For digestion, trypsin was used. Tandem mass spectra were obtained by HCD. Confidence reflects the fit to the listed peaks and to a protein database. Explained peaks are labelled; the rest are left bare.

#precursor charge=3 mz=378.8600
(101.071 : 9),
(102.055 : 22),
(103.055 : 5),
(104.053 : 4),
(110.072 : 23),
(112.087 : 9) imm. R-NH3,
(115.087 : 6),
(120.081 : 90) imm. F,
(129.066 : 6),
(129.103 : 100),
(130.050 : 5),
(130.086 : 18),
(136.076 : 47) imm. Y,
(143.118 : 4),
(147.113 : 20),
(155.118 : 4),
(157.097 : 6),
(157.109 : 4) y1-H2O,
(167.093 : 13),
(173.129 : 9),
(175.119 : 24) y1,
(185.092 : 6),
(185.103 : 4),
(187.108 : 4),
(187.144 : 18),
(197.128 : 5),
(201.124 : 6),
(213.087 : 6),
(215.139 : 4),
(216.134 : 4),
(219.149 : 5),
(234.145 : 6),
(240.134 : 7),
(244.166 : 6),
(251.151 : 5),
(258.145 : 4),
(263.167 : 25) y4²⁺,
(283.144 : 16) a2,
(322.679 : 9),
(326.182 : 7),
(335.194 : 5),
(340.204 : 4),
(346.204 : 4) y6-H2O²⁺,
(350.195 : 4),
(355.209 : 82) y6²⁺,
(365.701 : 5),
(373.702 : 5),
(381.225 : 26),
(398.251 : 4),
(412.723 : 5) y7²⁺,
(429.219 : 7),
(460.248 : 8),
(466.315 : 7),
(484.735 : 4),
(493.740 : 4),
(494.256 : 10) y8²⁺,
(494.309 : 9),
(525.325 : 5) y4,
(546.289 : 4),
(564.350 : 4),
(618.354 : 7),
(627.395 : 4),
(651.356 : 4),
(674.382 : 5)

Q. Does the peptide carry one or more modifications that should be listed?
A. Modifications to report: none.

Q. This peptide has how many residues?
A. Residue count: 9.

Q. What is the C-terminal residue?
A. Arginine, written R.

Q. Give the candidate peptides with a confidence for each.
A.
1. FYDPSPPRR [probable]